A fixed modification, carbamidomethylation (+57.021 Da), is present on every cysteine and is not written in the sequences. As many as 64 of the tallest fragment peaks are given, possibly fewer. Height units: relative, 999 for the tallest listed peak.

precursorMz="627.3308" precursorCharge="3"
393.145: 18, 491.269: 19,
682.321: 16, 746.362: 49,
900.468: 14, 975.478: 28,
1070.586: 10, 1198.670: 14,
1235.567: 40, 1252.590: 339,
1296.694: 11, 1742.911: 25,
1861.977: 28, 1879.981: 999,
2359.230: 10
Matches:
1. HAVSEGTKAVTK[+86.0368]YTSSK (0.30)
Measured neutral mass: 1878.971 Da
Explained peaks: y(7) (900.468), y(9) (1070.586), y(10) (1198.670), y(16) (1742.911), b(7) (682.321), y(8)-H2O++ (491.269), p (1879.981)

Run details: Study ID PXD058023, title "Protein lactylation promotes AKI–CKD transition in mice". Sample from Mus musculus. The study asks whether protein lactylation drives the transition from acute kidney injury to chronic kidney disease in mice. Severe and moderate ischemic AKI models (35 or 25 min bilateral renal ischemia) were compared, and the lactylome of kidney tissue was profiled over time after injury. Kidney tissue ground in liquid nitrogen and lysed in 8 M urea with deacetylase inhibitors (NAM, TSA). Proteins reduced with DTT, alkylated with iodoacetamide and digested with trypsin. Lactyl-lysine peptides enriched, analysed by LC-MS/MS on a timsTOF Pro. Recorded for this sample: material: kidney. Proteins were digested with trypsin. Measurements were performed with timsTOF Pro as the instrument. Multiply charged fragments may be listed at their singly charged m/z, since the data were charge-deconvoluted.